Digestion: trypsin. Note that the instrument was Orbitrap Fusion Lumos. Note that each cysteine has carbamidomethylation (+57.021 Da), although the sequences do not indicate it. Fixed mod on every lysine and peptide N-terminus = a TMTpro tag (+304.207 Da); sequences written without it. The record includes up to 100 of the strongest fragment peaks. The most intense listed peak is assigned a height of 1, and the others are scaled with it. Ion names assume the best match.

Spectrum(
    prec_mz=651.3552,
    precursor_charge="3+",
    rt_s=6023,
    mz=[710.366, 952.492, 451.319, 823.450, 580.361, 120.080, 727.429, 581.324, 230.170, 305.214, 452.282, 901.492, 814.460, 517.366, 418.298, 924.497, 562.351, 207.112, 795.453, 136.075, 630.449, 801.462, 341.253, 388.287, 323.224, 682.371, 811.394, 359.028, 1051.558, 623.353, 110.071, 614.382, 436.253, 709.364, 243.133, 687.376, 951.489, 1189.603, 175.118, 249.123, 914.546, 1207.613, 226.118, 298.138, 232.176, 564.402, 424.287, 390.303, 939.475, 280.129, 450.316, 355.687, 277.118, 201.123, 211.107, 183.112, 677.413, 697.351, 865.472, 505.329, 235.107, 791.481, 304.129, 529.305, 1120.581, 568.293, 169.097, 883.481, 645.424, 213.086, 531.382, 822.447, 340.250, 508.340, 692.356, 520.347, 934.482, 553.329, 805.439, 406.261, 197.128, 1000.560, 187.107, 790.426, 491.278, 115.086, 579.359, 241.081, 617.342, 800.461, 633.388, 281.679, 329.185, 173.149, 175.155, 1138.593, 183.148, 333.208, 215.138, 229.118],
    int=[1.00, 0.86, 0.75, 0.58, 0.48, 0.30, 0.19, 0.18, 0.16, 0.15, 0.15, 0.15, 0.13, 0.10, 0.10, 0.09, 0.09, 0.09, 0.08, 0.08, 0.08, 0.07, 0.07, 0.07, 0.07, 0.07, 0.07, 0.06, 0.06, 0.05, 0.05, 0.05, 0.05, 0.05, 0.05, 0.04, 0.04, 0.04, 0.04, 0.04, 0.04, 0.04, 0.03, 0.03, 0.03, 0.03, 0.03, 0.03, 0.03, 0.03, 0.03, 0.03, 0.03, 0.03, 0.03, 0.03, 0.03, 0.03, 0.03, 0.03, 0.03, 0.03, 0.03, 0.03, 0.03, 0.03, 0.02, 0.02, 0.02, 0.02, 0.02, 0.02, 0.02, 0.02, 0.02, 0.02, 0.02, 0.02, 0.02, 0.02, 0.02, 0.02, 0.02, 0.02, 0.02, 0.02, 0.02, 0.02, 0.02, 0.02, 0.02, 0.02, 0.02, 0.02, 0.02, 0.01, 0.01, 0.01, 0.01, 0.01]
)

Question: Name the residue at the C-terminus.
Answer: Lysine, symbol K.

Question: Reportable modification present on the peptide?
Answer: The answer is no.

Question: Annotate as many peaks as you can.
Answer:
- 710.366: b3
- 952.492: b5
- 451.319: y1
- 823.450: b4
- 580.361: y2
- 120.080: imm. F
- 727.429: y3
- 581.324: b2
- 305.214: intact tag
- 452.282: b1
- 901.492: y5
- 814.460: y4
- 924.497: a5
- 562.351: y2-H2O
- 207.112: int. SF-CO
- 795.453: a4
- 682.371: a3
- 1051.558: b6
- 243.133: int. EL
- 249.123: int. FE-CO
- 1207.613: b8-H2O
- 424.287: a1
- 277.118: int. FE
- 201.123: int. EV-CO
- 211.107: int. EV-H2O
- 235.107: int. SF
- 1120.581: b7-H2O
- 169.097: int. VS-H2O
- 883.481: y5-H2O
- 692.356: b3-H2O
- 934.482: b5-H2O
- 553.329: a2
- 805.439: b4-H2O
- 1000.560: y6
- 187.107: int. VS
- 281.679: y2-H2O^2
- 1138.593: b7
- 215.138: int. EL-CO
- 229.118: int. EV

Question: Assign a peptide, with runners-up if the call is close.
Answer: FEELEVSSFEK
Match confidence: 0.99
Other candidates: none found